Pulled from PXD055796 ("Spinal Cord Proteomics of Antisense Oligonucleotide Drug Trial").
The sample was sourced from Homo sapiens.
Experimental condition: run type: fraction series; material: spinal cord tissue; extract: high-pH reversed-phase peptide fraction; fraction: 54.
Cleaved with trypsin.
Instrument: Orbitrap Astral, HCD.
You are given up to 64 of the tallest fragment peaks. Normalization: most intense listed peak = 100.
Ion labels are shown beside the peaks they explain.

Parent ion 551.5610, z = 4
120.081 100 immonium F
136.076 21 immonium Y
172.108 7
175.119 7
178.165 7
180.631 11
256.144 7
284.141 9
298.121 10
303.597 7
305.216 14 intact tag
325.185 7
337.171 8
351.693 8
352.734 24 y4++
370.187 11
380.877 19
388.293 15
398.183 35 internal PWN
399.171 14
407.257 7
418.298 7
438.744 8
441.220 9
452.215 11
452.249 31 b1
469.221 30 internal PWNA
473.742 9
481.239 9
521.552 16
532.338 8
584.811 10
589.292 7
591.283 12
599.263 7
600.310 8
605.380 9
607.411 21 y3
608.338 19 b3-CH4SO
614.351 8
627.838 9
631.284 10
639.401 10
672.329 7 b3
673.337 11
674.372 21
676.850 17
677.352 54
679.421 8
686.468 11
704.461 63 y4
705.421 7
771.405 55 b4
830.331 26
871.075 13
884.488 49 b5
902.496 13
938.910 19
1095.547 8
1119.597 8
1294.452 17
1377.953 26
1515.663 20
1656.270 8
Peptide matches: {"(+304.21)-M(+15.99)YGVLPWNAFPGK(+304.21)V": "90%"}
Intensity explained: 44% | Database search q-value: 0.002 | From protein: Myelin proteolipid protein (PLP1, P60201) | Residues: 206-219 | Specificity: one end was not made by the enzyme